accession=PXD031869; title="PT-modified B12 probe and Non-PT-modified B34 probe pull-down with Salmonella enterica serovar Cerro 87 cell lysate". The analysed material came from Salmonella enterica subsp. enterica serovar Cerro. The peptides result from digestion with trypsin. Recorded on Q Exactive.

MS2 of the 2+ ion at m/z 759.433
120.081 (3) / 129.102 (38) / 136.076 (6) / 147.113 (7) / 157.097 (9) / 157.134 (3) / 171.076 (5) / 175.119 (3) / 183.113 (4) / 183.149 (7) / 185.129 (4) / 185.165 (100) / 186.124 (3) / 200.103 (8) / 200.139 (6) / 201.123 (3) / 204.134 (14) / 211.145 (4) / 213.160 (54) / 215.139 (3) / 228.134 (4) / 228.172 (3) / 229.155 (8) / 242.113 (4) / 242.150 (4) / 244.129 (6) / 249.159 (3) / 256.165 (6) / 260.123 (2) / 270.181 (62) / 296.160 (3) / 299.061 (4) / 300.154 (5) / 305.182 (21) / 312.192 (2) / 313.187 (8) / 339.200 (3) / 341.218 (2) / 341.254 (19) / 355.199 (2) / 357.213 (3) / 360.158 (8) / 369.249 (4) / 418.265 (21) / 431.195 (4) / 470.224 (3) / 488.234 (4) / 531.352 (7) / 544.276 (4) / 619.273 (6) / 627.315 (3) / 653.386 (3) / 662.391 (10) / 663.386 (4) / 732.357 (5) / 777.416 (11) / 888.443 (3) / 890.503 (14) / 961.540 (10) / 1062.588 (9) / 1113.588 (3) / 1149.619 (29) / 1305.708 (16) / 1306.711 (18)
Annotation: 129.10 -> y1-18, 147.11 -> y1, 157.10 -> internal-VG, 157.13 -> internal-AL-28, 185.13 -> internal-AL, 185.17 -> a2, 186.12 -> y2-18, 204.13 -> y2, 213.16 -> b2, 215.14 -> internal-LT, 242.11 -> internal-STA-18, 244.13 -> internal-GVS, 256.17 -> internal-VGV, 260.12 -> internal-STA, 270.18 -> b3, 300.15 -> internal-ALD, 305.18 -> y3, 341.25 -> a4, 360.16 -> internal-LDM, 369.25 -> b4, 418.27 -> y4, 431.20 -> internal-ALDM, 531.35 -> y5, 662.39 -> y6, 777.42 -> y7, 890.50 -> y8, 961.54 -> y9, 1062.59 -> y10, 1149.62 -> y11, 1305.71 -> y13, 1306.71 -> y13 iso1
What it could be: {"LVGVSTALDMILTGK": 0.99}
Modifications: none
Chemical formula: C67H120N16O21S
Matched intensity: 79%
Bond coverage: 13 of 14
Precursor neutral mass: 1516.851 Da